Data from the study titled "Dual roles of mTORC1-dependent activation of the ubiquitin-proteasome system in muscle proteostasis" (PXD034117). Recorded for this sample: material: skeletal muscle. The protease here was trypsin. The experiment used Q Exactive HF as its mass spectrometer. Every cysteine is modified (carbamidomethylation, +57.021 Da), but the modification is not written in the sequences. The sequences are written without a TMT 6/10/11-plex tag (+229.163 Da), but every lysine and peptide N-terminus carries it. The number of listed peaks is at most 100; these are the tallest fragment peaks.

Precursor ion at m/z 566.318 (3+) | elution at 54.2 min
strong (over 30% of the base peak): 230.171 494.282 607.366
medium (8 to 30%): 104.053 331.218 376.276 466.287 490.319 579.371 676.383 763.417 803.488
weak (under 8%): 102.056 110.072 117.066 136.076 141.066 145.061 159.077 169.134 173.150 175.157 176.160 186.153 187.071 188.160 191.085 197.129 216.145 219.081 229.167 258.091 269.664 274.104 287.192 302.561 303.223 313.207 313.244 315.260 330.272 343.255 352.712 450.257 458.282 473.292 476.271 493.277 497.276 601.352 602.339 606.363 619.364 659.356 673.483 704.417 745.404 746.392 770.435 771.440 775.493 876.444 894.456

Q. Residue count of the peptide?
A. It has 11 residues.

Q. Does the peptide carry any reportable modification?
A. No, none.

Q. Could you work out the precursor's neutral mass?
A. The calculation (m/z − 1.00728) × 3 returns 1695.932 Da.

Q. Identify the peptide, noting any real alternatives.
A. TYIPVMSGENK
Chance of being right: 0.99
Competing matches: none

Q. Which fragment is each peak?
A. 376.276: y1+, 490.319: y2+, 619.364: y3+, 676.383: y4+, 763.417: y5+, 894.456: y6+, 602.339: y9++, 331.218: b1+, 494.282: b2+, 607.366: b3+, 704.417: b4+, 803.488: b5+, 473.292: y2-NH3+, 601.352: y3-H2O+, 659.356: y4-NH3+, 745.404: y5-H2O+, 746.392: y5-NH3+, 876.444: y6-H2O+, 476.271: b2-H2O+, 303.223: a1+, 466.287: a2+, 579.371: a3+, 775.493: a5+, 117.066: int. SG-CO, 145.061: int. SG, 159.077: int. GE-CO, 169.134: int. PV-CO, 187.071: int. GE, 191.085: int. MS-CO, 197.129: int. PV, 219.081: int. MS, 274.104: int. SGE, 102.056: imm. E, 104.053: imm. M, 136.076: imm. Y, 230.171: cleaved tag

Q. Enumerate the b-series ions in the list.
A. b1, b2, b3, b4 and b5.

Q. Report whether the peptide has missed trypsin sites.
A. None.

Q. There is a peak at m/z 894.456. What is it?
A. Peak at m/z 894.456, assigned y6+: the last 6 residues (MSGENK), charge 1+.

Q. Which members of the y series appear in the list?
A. y1, y2, y3, y4, y5, y6 and y9.